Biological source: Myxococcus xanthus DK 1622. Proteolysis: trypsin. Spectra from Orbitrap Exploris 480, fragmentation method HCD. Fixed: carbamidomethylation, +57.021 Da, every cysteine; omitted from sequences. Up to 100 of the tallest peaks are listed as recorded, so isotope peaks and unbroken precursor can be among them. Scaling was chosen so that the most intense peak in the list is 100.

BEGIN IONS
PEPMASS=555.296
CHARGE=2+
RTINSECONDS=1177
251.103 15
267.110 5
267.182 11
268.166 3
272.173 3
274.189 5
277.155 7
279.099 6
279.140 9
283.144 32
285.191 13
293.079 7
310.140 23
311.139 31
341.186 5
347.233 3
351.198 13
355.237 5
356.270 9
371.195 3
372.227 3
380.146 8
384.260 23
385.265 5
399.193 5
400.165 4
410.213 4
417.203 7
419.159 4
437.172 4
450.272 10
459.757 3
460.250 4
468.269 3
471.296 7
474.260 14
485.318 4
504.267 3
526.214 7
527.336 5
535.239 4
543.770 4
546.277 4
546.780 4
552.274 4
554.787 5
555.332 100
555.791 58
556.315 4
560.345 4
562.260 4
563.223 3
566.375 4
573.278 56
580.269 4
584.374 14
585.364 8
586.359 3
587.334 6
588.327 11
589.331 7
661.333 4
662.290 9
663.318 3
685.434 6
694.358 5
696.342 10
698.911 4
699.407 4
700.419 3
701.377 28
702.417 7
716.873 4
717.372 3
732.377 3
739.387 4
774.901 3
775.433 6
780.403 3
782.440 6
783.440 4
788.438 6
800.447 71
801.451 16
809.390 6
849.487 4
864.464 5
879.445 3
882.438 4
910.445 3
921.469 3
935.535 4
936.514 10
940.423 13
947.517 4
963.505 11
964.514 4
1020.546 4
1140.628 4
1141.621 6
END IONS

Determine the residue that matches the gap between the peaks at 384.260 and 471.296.
Spacing 87.036 -> serine (S), residue mass 87.032.

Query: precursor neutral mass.
It is 1108.577 Da, since (m/z − 1.00728) × 2 gives that value.

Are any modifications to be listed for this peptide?
No modifications to list.

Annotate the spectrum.
y3 +YGA = 310.14, y5 +TD = 526.21, b3 +GKV = 285.19, b4 +V = 384.26, b5 +S = 471.30, b6 +I = 584.37, b7 +T = 685.43, b8 +D = 800.45, b9 +Y = 963.51, b10 +G = 1020.55, b3-H2O = 267.18, b3-NH3 = 268.17, b6-H2O = 566.38, b8-H2O = 782.44, precursor-NH3++ = 546.78, internal TDY = 380.15, b4 isotope = 385.27, b8-H2O isotope = 783.44, b8 isotope = 801.45, b9 isotope = 964.51

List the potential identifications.
GKVVSITDYGA (0.99)

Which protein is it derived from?
Small ribosomal subunit protein bS1 (rpsA, Q1D5U8), residues 298 to 308.

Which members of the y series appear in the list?
y3 and y5.